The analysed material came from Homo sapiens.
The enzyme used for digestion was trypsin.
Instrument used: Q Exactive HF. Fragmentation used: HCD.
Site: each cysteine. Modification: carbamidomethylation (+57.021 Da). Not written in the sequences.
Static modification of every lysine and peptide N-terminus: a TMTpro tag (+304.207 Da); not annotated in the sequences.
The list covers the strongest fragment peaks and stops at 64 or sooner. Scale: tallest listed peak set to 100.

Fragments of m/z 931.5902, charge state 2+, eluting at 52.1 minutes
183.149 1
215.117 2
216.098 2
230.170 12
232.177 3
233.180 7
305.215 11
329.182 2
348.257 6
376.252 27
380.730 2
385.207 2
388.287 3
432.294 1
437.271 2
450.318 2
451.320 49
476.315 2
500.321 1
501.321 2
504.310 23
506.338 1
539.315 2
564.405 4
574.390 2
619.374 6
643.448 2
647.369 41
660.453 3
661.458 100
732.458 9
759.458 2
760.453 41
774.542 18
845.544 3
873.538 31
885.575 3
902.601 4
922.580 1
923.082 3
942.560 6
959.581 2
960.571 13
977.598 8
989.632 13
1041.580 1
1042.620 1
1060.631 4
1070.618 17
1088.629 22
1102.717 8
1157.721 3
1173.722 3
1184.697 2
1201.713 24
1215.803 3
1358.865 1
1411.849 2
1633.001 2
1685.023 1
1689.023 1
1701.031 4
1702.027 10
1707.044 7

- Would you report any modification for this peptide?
  Yes, the peptide bears methylation on E3.

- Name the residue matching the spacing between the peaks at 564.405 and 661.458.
  The match is proline (P): gap 97.053, residue mass 97.053.

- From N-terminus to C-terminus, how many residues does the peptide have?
  11 residues long.

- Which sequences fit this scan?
  AQE(me)ILSQLPIK
Certainty: 0.90

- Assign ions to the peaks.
  451.32  y1 +K
564.41  y2 +I
661.46  y3 +P
774.54  y4 +L
902.60  y5 +Q
989.63  y6 +S
1102.72  y7 +L
1215.80  y8 +I
1358.87  y9 +E(me)
376.25  b1 +A
504.31  b2 +Q
647.37  b3 +E(me)
760.45  b4 +I
873.54  b5 +L
960.57  b6 +S
1088.63  b7 +Q
1201.71  b8 +L
1411.85  b10 +PI
643.45  y3-H2O
885.58  y5-NH3
942.56  b6-H2O
1070.62  b7-H2O
1184.70  b8-NH3
348.26  a1
476.32  a2
619.37  a3
732.46  a4
845.54  a5
1060.63  a7
1173.72  a8
922.58  p-H2O(2+)
216.10  int. SQ
329.18  int. LSQ
385.21  int. QE(me)I
305.22  tag ion